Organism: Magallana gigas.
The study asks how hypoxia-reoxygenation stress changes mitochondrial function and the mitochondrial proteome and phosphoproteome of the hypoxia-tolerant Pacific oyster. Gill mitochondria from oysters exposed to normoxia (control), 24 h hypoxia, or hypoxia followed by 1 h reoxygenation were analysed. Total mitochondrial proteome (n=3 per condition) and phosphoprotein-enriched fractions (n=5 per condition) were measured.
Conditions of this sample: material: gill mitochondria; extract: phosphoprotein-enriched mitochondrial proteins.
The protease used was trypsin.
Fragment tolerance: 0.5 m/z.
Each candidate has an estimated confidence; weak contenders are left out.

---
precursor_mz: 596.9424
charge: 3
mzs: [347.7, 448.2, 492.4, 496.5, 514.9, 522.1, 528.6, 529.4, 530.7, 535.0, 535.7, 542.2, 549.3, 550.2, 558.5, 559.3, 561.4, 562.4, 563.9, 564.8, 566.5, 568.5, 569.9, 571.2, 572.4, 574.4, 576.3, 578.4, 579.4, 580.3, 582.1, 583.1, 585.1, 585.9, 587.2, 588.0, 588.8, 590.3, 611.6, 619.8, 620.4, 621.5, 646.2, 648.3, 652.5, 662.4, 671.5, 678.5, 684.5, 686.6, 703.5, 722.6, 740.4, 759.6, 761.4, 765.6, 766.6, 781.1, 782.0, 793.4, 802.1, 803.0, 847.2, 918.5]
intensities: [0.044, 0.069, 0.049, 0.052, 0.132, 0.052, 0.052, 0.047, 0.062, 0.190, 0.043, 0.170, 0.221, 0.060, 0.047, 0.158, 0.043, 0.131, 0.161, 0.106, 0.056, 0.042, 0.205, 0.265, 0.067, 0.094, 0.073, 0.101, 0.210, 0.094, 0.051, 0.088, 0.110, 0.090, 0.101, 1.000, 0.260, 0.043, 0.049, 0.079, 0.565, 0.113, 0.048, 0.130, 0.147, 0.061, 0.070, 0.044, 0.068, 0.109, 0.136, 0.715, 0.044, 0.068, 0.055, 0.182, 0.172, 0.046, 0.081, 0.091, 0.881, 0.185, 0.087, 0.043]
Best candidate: SVAC[+57.0215]GDEHTALVTESGR (99%)
Elemental formula: C71H117N23O29S | Bonds covered: 7 of 16 | Precursor neutral mass: 1787.805 Da
Fragment annotation: y4 448.2 | y5 549.3 | y6 648.3 | y7 761.4 | y13^2 686.6 | y15^2 802.1 | b6 590.3 | b10^2 514.9 | b11^2 571.2 | b12^2 620.4 | b13^2 671.5 | y5+i 550.2